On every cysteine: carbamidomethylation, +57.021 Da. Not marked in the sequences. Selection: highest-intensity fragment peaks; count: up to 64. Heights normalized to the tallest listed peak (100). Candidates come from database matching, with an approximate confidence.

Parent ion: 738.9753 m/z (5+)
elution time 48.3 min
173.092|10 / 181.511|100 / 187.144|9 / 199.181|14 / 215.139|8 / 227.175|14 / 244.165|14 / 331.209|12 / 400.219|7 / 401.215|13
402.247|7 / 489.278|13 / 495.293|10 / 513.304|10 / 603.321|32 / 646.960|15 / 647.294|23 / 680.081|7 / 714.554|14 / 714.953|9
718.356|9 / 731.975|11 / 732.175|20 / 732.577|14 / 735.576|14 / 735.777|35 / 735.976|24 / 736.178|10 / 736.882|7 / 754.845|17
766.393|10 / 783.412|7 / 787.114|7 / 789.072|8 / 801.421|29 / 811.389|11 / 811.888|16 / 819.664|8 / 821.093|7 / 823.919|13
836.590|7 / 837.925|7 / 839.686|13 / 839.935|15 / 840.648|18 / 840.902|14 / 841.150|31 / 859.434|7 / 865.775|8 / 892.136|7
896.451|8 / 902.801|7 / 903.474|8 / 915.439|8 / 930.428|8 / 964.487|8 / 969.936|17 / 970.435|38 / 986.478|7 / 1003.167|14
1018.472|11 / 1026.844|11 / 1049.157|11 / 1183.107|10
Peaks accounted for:
* 735.777 = precursor-NH3^5 isotope
* 603.321 = y6
* 801.421 = y8
* 735.976 = precursor-NH3^5 2nd isotope
* 735.576 = precursor-NH3^5
* 489.278 = y5
* 401.215 = y8++
* 331.209 = y3
* 1018.472 = y10
* 513.304 = b6
* 736.178 = precursor-NH3^5 3rd isotope
* 495.293 = b6-H2O
* 964.487 = y28+++
* 915.439 = b10
* 402.247 = y4
* 736.882 = y14++
* 986.478 = b11
* 821.093 = b25+++
* 783.412 = y8-H2O
* 400.219 = b5
Peptide: VGTAALTADDALDLASFSADKGKELLVGCPTNSAVGR 0.90
Theoretical neutral mass: 3689.8571 Da; Matched intensity: 30%; Protein match: Amine oxidase domain-containing protein (CHLRE_10g425450v5, A0A2K3D9G7); Protein positions: 97-133; Organism: Chlamydomonas reinhardtii; Residues the ladder does not order: V1-A5, T7-D9, L12-K23, E24-L25, L26-V27, G28-C29, P30-T31, V35-R37

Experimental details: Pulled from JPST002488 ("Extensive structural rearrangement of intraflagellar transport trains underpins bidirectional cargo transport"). The analysed material came from Chlamydomonas reinhardtii. Digestion of the proteins employed trypsin. Measured on Orbitrap Eclipse.